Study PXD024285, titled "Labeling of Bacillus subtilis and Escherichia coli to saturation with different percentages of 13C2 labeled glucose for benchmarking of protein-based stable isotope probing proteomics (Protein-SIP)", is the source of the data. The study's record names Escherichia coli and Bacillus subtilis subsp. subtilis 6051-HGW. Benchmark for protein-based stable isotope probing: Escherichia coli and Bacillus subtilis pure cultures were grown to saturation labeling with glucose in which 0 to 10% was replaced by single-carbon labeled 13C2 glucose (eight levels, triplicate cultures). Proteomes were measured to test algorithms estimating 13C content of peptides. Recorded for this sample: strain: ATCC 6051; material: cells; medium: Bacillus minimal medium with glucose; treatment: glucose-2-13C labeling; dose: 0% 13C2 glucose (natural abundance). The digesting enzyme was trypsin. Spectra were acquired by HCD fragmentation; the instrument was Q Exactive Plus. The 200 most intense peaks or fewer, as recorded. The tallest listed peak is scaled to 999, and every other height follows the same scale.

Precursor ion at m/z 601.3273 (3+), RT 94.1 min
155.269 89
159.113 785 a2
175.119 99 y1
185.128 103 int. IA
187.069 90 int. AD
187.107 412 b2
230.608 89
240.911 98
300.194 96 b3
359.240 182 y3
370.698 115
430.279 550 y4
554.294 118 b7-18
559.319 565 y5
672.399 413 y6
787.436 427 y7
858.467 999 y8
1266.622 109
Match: SVIASGGVSSVADLEALAR
Certainty: very high, 99%
Mods: none | Cleavages seen: 9 of 18 | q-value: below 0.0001 | Taxon: Bacillus subtilis | Order not shown by the fragments: S1-V2, A4-V11, L17-A18